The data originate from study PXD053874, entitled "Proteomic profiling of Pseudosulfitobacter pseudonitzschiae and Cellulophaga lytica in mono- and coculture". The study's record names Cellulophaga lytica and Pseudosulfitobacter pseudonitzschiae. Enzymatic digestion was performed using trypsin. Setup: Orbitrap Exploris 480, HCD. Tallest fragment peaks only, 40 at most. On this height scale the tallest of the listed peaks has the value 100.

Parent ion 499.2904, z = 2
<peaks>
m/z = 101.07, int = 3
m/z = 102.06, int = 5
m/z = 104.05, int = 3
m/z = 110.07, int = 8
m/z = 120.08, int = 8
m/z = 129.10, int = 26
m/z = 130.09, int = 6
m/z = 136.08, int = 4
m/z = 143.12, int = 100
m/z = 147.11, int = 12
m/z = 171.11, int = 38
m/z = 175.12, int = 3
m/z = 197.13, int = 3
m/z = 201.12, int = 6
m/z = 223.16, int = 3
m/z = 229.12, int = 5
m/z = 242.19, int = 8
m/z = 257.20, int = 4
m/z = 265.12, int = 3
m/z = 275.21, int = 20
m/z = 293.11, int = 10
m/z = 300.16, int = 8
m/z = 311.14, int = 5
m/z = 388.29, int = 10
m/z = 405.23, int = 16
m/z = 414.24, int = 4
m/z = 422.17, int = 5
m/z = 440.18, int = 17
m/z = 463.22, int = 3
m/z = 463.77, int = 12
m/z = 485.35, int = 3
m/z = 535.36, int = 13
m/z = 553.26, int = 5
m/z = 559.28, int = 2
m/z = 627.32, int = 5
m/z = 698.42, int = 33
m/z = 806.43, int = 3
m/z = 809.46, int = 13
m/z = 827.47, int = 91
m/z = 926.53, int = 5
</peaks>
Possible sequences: {"AVEYFIKK": "99%"}
Modified residues: none; Formula: C49H76N10O12; Theoretical neutral mass: 996.5644 Da; Mass error: +1.8 ppm; Share of listed intensity explained: 93%; Bonds covered: 7 of 7; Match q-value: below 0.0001; Source protein: Adenylosuccinate lyase (Celly_0145, F0RG20); Taxon: Cellulophaga lytica; Observed mass: 996.566 Da
Annotated peaks: y1 = 147.11, y2 = 275.21, y3 = 388.29, y4 = 535.36, y5 = 698.42, y6 = 827.47, y6++ = 414.24, y7 = 926.53, y7++ = 463.77, b2 = 171.11, b3 = 300.16, b4 = 463.22, y1-H2O = 129.10, y1-NH3 = 130.09, y2-H2O = 257.20, y6-H2O = 809.46, y6-H2O++ = 405.23, a2 = 143.12, int. VE-CO = 201.12, int. VE = 229.12, int. IK = 242.19, int. EY-CO = 265.12, int. EY = 293.11, int. YF = 311.14, int. EYF-H2O = 422.17, int. EYF = 440.18, int. EYFI = 553.26, Imm-E = 102.06, Imm-F = 120.08, Imm-Y = 136.08